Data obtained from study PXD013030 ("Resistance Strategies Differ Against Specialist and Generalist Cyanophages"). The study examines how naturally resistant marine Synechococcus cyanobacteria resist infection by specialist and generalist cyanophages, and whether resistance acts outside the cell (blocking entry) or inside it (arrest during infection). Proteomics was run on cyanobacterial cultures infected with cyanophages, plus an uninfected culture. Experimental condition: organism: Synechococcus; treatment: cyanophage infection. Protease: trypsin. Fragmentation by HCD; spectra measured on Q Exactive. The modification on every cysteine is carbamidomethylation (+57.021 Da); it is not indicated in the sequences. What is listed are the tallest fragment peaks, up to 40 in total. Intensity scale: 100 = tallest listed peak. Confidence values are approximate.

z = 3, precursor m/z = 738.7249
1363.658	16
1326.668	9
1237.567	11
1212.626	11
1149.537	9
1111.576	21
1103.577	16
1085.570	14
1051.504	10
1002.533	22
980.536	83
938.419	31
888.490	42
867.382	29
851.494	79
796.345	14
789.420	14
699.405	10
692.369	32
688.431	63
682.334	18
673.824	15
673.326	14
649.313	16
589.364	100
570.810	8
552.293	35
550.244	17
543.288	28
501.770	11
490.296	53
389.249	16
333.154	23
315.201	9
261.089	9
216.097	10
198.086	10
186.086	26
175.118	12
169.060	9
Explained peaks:
y1+	175.12
y3+	389.25
y4+	490.30
y5+	589.36
y6+	688.43
y7+	851.49
y8+	980.54
y9+	1111.58
y10+	1212.63
y11+	1326.67
b6+	692.37
b7+	789.42
b8+	888.49
b9+	1002.53
b9++	501.77
b10+	1103.58
b10++	552.29
b12+	1363.66
b12++	682.33
b10-H2O+	1085.57
b10-H2O++	543.29
b12-H2O++	673.33
b12-NH3++	673.82
NT-H2O internal	198.09
NT internal	216.10
ME internal	261.09
Putative peptide: VLLHNDPVNTMEYVVTTLR (confident)
PTMs: none
Chemical formula: C98H160N26O30S
Mass error: +0.6 ppm
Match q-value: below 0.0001